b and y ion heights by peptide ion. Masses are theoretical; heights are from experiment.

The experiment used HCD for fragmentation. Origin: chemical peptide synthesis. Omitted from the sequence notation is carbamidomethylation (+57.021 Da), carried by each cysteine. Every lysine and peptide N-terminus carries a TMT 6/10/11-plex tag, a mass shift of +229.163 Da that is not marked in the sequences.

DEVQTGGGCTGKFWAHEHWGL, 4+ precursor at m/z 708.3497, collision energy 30
[
132.1019   30 "y1";
189.1234   30 "y2";
345.1971   140 "b1";
375.2027   60 "y3";
389.6852   20 "y6^2";
425.2037   20 "y7^2";
474.2397   770 "b2";
512.2616   150 "y4";
566.6298   40 "y12^3";
573.3082   1000 "b3";
638.9805   40 "y14^3";
641.3042   50 "y5";
657.9877   120 "y15^3";
676.9949   80 "y16^3";
701.3668   490 "b4";
710.6774   110 "y17^3";
730.6982   40 "b16^3";
773.7125   40 "b17^3";
778.3631   90 "y6";
798.9173   120 "y11^2";
802.4144   80 "b5";
819.3987   80 "b18^3";
824.9219   30 "b12^2";
849.4411   190 "y12^2";
859.4359   40 "b6";
898.4561   60 "b13^2";
916.4573   50 "b7";
929.4564   90 "y13^2";
957.9672   80 "y14^2";
973.4788   50 "b8";
986.4779   210 "y15^2";
991.4957   50 "b14^2";
1014.9886   330 "y16^2";
1035.4795   40 "y8";
1065.5125   260 "y17^2";
1182.5480   30 "y9"
]

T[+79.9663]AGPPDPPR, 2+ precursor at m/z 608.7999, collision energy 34
[
175.1190   110 "y1";
272.1717   10 "y2";
369.2245   1000 "y3";
411.1842   50 "b1";
482.2213   20 "b2";
539.2428   50 "b3";
806.4155   20 "y8";
848.3752   250 "b6"
]

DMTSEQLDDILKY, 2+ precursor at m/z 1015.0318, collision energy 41
[
182.0812   30 "y1";
345.1971   1000 "b1";
476.2376   450 "b2";
539.3391   420 "y2";
577.2853   470 "b3";
652.4232   240 "y3";
664.3173   240 "b4";
765.5072   160 "y4";
793.3599   370 "b5";
880.5341   100 "y5";
921.4185   220 "b6";
995.5611   50 "y6";
1034.5026   50 "b7";
1149.5295   100 "b8";
1264.5565   210 "b9"
]

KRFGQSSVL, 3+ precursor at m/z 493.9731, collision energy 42
[
132.1019   1000 "y1";
231.1703   200 "y2";
294.2177   50 "b1^2";
372.2682   130 "b2^2";
474.3132   440 "b4^2";
538.3425   410 "b5^2";
581.8585   550 "b6^2";
625.3745   510 "b7^2"
]

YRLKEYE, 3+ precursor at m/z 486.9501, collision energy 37
[
148.0604   1000 "y1";
275.1710   708 "b2^2";
311.1237   1000 "y2";
393.2336   458 "b1";
533.8083   250 "y6^2";
549.3347   125 "b2";
574.8632   125 "b5^2";
662.4187   333 "b3";
797.4243   375 "y4";
910.5083   250 "y5"
]

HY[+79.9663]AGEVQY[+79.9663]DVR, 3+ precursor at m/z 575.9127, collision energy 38
[
175.1190   320 "y1";
184.1182   20 "b1^2";
274.1874   1000 "y2";
305.6330   520 "b2^2";
341.1516   490 "b3^2";
367.2291   560 "b1";
369.6623   560 "b4^2";
380.6549   40 "y5^2";
389.2143   80 "y3";
430.1891   40 "y6^2";
434.1836   640 "b5^2";
483.7178   60 "b6^2";
610.2588   180 "b2";
632.2440   410 "y4";
681.2959   160 "b3";
738.3174   280 "b4";
760.3026   340 "y5";
859.3710   220 "y6";
867.3599   520 "b5";
966.4283   100 "b6";
988.4136   30 "y7";
1045.4351   70 "y8"
]

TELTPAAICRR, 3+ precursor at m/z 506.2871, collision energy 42
[
175.1190   590 "y1";
246.1290   30 "y3^2";
302.6710   50 "y4^2";
331.2201   200 "y2";
338.1896   80 "y5^2";
373.7081   30 "y6^2";
422.2345   330 "y7^2";
460.2605   1000 "b2";
472.7584   50 "y8^2";
491.2507   50 "y3";
529.3004   60 "y9^2";
573.3445   450 "b3";
593.8206   40 "y10^2";
604.3348   20 "y4";
671.8712   20 "b10^2";
674.3922   260 "b4";
746.4090   10 "y6";
842.4821   30 "b6";
843.4618   50 "y7";
913.5192   20 "b7"
]

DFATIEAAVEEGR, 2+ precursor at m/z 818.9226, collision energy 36
[
175.1190   330 "y1";
232.1404   780 "y2";
345.1971   1000 "b1";
361.1830   500 "y3";
490.2256   110 "y4";
492.2656   390 "b2";
563.3027   410 "b3";
589.2940   70 "y5";
660.3311   100 "y6";
664.3503   430 "b4";
731.3682   360 "y7";
777.4344   250 "b5";
860.4108   190 "y8";
906.4770   300 "b6";
973.4949   130 "y9";
977.5141   220 "b7";
1048.5513   230 "b8";
1074.5426   180 "y10";
1145.5797   150 "y11";
1147.6196   70 "b9";
1276.6622   40 "b10";
1292.6481   180 "y12";
1405.7048   10 "b11";
1462.7263   10 "b12"
]

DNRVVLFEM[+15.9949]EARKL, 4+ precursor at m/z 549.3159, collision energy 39
[
132.1019   30 "y1";
308.1742   320 "b3^2";
323.2341   30 "y3^2";
345.1971   1000 "b1";
357.7084   60 "b4^2";
358.7527   980 "y4^2";
407.2426   140 "b5^2";
423.2740   80 "y5^2";
459.2401   50 "b2";
463.7847   210 "b6^2";
489.3598   210 "y2";
496.7917   50 "y6^2";
537.3189   260 "b7^2";
561.3129   10 "y7^2";
601.8402   430 "b8^2";
617.3555   100 "y13^3";
675.3579   40 "b9^2";
691.3892   40 "y9^2";
714.4096   20 "b4";
739.8792   10 "b10^2";
740.9234   20 "y10^2";
926.5621   10 "b6"
]

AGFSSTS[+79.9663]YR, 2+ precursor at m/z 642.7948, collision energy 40
[
175.1190   1000 "y1";
301.2073   350 "b1";
338.1823   390 "y2";
358.2288   280 "b2";
505.2972   400 "b3";
592.3292   460 "b4";
679.3613   350 "b5";
780.4089   30 "b6"
]

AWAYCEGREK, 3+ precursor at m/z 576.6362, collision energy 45
[
301.2073   800 "b1";
359.7241   200 "y4^2";
376.2757   690 "y1";
487.2866   810 "b2";
505.3183   370 "y2";
558.3237   1000 "b3";
621.3109   110 "y8^2";
714.3506   110 "y9^2";
718.4409   60 "y4";
721.3871   260 "b4";
881.4177   90 "b5";
1007.5142   80 "y6";
1010.4603   50 "b6";
1170.5775   110 "y7";
1241.6146   120 "y8"
]

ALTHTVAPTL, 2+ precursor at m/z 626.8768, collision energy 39
[
132.1019   22 "y1";
233.1496   344 "y2";
301.2073   122 "b1";
330.2024   544 "y3";
377.2265   1000 "b5^2";
401.2395   89 "y4";
414.2914   200 "b2";
426.7607   111 "b6^2";
462.2792   133 "b7^2";
515.3391   355 "b3";
652.3979   156 "b4";
753.4457   189 "b5";
852.5141   100 "b6";
923.5512   78 "b7"
]